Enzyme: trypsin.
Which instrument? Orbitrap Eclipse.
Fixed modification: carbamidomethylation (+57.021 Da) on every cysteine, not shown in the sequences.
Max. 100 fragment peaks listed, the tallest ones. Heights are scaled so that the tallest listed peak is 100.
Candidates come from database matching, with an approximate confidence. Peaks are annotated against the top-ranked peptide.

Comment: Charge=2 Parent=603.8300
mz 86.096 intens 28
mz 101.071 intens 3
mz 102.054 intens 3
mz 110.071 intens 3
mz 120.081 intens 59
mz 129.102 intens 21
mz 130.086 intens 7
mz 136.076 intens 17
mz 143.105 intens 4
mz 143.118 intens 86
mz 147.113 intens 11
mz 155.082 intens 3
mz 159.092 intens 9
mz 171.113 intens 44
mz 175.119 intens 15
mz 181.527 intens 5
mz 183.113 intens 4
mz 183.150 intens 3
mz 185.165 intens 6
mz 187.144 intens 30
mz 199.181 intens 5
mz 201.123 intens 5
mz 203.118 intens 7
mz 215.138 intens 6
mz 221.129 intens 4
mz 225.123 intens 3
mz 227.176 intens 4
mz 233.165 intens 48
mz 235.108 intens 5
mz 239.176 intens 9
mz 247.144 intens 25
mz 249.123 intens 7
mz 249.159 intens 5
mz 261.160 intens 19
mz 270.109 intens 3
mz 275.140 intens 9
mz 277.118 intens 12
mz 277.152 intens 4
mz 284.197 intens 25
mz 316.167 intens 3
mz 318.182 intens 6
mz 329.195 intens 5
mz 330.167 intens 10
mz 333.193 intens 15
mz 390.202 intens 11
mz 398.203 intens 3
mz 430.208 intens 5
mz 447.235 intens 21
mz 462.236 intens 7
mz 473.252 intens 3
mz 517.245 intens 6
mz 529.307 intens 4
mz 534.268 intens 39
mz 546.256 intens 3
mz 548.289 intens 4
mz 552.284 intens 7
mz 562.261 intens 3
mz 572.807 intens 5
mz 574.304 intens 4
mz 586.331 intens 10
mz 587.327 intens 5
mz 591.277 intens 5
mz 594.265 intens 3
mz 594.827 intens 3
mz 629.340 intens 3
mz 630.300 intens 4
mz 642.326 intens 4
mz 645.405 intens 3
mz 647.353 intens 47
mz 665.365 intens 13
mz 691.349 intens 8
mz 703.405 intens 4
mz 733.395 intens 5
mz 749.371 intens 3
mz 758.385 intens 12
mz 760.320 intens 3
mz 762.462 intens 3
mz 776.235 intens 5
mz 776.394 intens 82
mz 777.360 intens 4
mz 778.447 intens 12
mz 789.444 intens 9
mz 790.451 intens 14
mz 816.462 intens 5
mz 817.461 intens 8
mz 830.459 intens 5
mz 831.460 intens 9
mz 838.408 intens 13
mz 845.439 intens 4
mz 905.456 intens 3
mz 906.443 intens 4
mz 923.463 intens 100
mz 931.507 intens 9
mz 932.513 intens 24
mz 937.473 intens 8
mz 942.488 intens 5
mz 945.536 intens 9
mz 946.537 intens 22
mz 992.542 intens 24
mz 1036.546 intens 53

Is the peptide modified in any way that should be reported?
None to report.

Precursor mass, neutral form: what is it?
Applying (m/z − 1.00728) × 2 yields 1205.645 Da.

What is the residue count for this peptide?
Residues: 10.

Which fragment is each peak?
m/z 147.11: y1+
m/z 333.19: y2+
m/z 447.24: y3+
m/z 534.27: y4+
m/z 647.35: y5+
m/z 776.39: y6+
m/z 923.46: y7+
m/z 462.24: y7++
m/z 1036.55: y8+
m/z 171.11: b2+
m/z 284.20: b3+
m/z 129.10: y1-H2O+
m/z 130.09: y1-NH3+
m/z 316.17: y2-NH3+
m/z 430.21: y3-NH3+
m/z 517.25: y4-NH3+
m/z 629.34: y5-H2O+
m/z 758.39: y6-H2O+
m/z 905.46: y7-H2O+
m/z 906.44: y7-NH3+
m/z 143.12: a2+
m/z 594.83: precursor-H2O++
m/z 183.11: int. LS-H2O
m/z 201.12: int. LS
m/z 233.17: int. LF-CO
m/z 249.12: int. FE-CO
m/z 261.16: int. LF
m/z 277.12: int. FE
m/z 330.17: int. ELS
m/z 390.20: int. LFE
m/z 86.10: L/I immonium
m/z 102.05: E immonium
m/z 120.08: F immonium
m/z 159.09: W immonium

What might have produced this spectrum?
AVLFELSNWK
How sure: near certain, 99%